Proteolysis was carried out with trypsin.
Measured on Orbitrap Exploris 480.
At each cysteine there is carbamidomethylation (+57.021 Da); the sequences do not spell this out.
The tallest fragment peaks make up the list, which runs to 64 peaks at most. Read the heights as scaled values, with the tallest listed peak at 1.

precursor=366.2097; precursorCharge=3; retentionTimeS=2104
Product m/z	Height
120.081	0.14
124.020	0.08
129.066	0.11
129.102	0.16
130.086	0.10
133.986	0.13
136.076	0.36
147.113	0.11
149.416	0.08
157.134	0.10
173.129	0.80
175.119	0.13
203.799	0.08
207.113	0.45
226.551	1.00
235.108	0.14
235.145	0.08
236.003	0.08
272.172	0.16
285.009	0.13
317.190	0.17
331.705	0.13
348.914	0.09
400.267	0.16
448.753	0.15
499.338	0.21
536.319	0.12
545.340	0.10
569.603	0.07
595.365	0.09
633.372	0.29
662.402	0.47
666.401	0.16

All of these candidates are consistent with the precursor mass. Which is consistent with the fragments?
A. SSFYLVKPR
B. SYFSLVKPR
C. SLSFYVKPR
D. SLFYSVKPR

Chosen: C (SLSFYVKPR). The matched b and y ions number 4 for A, 4 for B, 7 for C and 5 for D.

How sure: 0.99
Assigned peaks: 175.119 y(1) +R, 272.172 y(2) +P, 400.267 y(3) +K, 499.338 y(4) +V, 662.402 y(5) +Y, 331.705 y(5)++, 448.753 y(7)++ +SF, 173.129 a(2), 207.113 int(SF-CO), 235.108 int(SF), 120.081 imm(F), 136.076 imm(Y)